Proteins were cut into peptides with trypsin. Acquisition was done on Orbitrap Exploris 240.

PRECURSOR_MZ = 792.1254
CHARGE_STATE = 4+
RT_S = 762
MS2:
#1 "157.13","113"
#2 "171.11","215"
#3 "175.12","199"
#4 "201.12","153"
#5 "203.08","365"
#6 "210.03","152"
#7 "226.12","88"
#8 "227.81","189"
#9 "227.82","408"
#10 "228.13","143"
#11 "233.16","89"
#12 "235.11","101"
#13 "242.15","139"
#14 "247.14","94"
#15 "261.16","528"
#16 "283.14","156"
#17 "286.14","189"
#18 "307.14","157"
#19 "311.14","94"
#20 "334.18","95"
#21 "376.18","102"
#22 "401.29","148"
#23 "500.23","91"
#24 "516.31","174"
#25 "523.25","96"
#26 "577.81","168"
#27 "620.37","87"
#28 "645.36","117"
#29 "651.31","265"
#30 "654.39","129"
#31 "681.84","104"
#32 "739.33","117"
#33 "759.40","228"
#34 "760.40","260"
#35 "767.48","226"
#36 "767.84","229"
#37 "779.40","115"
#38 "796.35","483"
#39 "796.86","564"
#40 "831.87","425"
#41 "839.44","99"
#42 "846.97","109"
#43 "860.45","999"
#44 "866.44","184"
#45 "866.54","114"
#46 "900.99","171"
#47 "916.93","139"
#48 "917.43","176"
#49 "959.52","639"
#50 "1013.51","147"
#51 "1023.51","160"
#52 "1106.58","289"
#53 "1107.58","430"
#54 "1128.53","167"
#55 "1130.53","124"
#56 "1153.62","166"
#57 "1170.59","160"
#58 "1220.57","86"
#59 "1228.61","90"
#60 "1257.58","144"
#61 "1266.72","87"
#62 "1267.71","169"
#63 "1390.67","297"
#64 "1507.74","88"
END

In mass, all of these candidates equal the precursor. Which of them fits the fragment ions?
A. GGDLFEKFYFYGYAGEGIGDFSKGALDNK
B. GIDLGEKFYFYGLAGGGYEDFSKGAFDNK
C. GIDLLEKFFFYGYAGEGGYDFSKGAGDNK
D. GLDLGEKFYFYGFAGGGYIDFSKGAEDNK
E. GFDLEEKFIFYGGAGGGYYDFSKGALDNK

Option: B; peptide: GIDLGEKFYFYGLAGGGYEDFSKGAFDNK.

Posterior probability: 0.99
Interpreted peaks:
| m/z | ion |
|---|---|
| 860.45 | b8 |
| 796.86 | y15(2+) isotope |
| 261.16 | y2 |
| 796.35 | y15(2+) |
| 831.87 | y16(2+) |
| 1390.67 | b12 |
| 651.31 | y6 |
| 767.84 | y14(2+) |
| 171.11 | b2 |
| 286.14 | b3 |
| 866.44 | y8 |
| 917.43 | y18(2+) isotope |
| 1128.53 | y10 |
| 1170.59 | b10 |
| 1023.51 | b9 |
| 1013.51 | y9 |
| 1257.58 | y11 |
| 916.93 | y18(2+) |
| 242.15 | internal-GLA |
| 739.33 | y13(2+) |
| 779.40 | y7 |
| 376.18 | y3 |
| 523.25 | y4 |
| 334.18 | internal-YGL |